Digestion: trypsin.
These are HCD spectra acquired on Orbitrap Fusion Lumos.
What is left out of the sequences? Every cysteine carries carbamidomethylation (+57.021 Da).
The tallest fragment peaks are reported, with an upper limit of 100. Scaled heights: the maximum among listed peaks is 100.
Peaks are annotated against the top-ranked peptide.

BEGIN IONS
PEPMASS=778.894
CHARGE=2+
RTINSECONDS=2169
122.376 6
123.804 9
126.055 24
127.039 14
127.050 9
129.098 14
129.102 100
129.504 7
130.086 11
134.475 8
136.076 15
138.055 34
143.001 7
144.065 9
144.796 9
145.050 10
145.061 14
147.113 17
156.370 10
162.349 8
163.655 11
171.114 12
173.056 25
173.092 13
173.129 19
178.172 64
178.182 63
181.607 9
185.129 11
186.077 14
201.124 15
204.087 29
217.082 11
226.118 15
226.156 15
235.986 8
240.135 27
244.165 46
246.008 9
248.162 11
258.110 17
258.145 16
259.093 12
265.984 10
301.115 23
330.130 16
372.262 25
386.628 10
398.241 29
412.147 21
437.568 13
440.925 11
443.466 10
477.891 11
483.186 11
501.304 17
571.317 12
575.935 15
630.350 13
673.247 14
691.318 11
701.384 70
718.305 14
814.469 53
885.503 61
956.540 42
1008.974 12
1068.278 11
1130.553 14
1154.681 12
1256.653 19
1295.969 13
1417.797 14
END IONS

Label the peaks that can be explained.
147.113 [y1 +K]; 244.165 [y2 +P]; 372.262 [y3 +K]; 501.304 [y4 +E]; 630.350 [y5 +E]; 701.384 [y6 +A]; 814.469 [y7 +I]; 885.503 [y8 +A]; 956.540 [y9 +A]; 571.317 [y11 2+ +GQ]; 173.056 [b2 +GD]; 129.102 [y1-H2O]; 130.086 [y1-NH3]; 226.156 [y2-H2O]; 145.061 [a2]; 301.115 [internal-ENG]; 330.130 [internal-AEE]

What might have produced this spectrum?
GDENGQAAIAEEKPK (0.90)

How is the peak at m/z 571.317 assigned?
At m/z 571.317: y11 2+, corresponding to the last 11 residues (GQAAIAEEKPK), charge 2+.